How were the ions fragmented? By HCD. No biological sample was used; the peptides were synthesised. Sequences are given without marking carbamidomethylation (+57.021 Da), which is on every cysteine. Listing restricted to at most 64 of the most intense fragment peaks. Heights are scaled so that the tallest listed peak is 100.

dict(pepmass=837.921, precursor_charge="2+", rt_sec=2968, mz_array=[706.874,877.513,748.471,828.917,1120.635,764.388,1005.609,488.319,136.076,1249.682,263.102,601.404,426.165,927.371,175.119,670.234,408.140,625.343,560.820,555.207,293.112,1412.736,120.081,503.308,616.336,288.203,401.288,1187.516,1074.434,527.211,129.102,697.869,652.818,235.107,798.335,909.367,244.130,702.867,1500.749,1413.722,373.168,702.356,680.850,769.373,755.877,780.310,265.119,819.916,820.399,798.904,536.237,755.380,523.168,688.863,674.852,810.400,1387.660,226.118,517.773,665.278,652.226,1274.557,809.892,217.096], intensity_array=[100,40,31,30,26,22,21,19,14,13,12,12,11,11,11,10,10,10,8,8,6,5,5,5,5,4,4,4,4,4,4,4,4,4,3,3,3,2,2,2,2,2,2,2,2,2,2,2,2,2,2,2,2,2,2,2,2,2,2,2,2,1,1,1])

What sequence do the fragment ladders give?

The neutral mass calculated from the precursor m/z 837.921 and charge 2+ is 1673.827 Da.

Beginning at water plus a proton (19.018), read the y ions from the C-terminus:
y1 175.119: +156.101 = R
y2 288.203: +113.084 = L/I
y3 401.288: +113.085 = L/I
y4 488.319: +87.031 = S
y5 601.404: +113.085 = L/I
y6 748.471: +147.067 = F
y7 877.513: +129.042 = E
y8 1005.609: +128.096 = K
y9 1120.635: +115.026 = D
y10 1249.682: +129.047 = E
y11 1412.736: +163.054 = Y
The gap from the last y ion to the whole peptide (MH+) is 262.10, which corresponds to a gap consistent with D + F, or M + M

b ladder, read from the N-terminal end, beginning with a proton (1.007):
b2 263.102: +262.095 = a gap consistent with D + F, or M + M
b3 426.165: +163.063 = Y
b4 555.207: +129.042 = E
b5 670.234: +115.027 = D
b6 798.335: +128.101 = K
b7 927.371: +129.036 = E
b8 1074.434: +147.063 = F
b9 1187.516: +113.082 = L/I
b10 1274.557: +87.041 = S
Delta mass, final b ion to full peptide (MH+ minus water): 382.27 = a stretch that the mass alone does not identify

These singly charged ions give only part of the sequence: <gap 262.095>YEDKEFLSLLR. Leu and Ile weigh the same, so both are written L.

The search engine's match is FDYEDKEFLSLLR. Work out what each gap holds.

262.095 Da is FD, whose residues add up to 262.095.
Its calculated mass is 1673.830 Da, and the precursor gives 1673.827.

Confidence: very high, 99%
Peak assignments: 120.081 is immonium F; 136.076 is immonium Y; 175.119 is y1; 235.107 is a2; 244.130 is internal DK; 263.102 is b2; 265.119 is internal YE-CO; 288.203 is y2; 293.112 is internal YE; 401.288 is y3; 408.140 is internal DYE; 426.165 is b3; 488.319 is y4; 503.308 is y8++; 523.168 is internal DYED; 527.211 is a4; 536.237 is internal YEDK; 555.207 is b4; 560.820 is y9++; 601.404 is y5; 616.336 is y10-H2O++; 625.343 is y10++; 652.226 is b5-H2O; 670.234 is b5; 697.869 is y11-H2O++; 706.874 is y11++; 748.471 is y6; 755.380 is y12-H2O++; 755.877 is y12-NH3++; 764.388 is y12++; 798.335 is b6; 828.917 is precursor-H2O++; 877.513 is y7; 909.367 is b7-H2O; 927.371 is b7; 1005.609 is y8; 1074.434 is b8; 1120.635 is y9; 1187.516 is b9; 1249.682 is y10; 1274.557 is b10; 1412.736 is y11